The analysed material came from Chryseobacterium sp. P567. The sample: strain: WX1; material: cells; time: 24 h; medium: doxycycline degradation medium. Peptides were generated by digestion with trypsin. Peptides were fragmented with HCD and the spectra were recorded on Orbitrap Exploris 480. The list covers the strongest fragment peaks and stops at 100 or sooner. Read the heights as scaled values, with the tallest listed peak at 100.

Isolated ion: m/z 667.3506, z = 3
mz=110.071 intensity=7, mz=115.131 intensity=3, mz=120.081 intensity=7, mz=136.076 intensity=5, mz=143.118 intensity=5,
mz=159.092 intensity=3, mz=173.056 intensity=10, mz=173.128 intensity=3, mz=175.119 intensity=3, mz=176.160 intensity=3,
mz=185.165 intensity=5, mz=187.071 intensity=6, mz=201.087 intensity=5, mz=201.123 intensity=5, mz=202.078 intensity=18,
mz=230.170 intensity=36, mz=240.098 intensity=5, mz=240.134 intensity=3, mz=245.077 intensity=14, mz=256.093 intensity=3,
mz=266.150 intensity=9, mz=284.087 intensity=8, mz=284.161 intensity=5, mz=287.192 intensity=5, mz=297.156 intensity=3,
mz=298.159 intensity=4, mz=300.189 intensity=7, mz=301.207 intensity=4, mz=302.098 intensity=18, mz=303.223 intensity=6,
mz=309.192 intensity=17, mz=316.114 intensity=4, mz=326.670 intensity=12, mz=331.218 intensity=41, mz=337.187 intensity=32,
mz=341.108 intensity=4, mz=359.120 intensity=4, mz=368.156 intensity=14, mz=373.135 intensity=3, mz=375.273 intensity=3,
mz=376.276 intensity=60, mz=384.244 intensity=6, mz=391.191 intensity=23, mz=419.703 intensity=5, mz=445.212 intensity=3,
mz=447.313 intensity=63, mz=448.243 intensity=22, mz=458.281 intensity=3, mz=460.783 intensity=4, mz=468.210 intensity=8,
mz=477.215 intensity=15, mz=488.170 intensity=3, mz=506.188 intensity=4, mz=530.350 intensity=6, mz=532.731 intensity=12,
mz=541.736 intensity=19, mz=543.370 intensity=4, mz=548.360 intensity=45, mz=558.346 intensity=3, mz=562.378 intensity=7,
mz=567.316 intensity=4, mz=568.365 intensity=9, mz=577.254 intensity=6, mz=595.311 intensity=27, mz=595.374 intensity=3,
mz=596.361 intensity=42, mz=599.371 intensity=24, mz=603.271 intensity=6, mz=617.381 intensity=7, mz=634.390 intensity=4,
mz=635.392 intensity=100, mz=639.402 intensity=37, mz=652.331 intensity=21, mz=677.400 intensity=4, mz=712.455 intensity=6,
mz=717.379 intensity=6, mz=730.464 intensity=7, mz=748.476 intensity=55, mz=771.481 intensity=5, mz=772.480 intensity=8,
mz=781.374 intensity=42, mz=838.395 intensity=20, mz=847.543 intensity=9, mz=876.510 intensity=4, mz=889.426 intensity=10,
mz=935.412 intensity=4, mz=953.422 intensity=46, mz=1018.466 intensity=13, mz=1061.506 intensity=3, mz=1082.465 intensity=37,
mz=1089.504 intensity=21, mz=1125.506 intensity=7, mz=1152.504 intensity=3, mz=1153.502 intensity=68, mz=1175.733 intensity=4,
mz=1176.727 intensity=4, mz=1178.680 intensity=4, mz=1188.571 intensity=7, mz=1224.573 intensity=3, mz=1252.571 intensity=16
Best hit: (tmt)-AM(ox)FGEGDEAVLSTAK(tmt) [0.99]
Precursor mass error: -1.9 ppm | Matched intensity: 64% | Backbone bonds with an ion: 14 of 14 | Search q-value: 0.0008 | Residues whose order the peaks leave open: none
Identified fragments:
120.081	Imm-F
173.056	internal GD
173.128	internal LS-CO
187.071	internal GE
201.087	internal EA
201.123	internal LS
230.170	intact tag
245.077	internal DE
284.087	internal EGD-H2O
300.189	internal VLS
301.207	b1
302.098	internal EGD
309.192	y4-H2O^2
316.114	internal DEA
359.120	internal GEGD
373.135	internal GDEA
376.276	y1
384.244	b2-CH4SO
447.313	y2
448.243	b2
530.350	y3-H2O
548.360	y3
567.316	a3
595.311	b3
617.381	y4-H2O
635.392	y4
652.331	b4
717.379	b5-CH4SO
730.464	y5-H2O
748.476	y5
781.374	b5
838.395	b6
847.543	y6
889.426	b7-CH4SO
935.412	b7-H2O
953.422	b7
1018.466	b8-CH4SO
1082.465	b8
1089.504	b9-CH4SO
1125.506	a9
1153.502	b9
1188.571	b10-CH4SO
1224.573	a10
1252.571	b10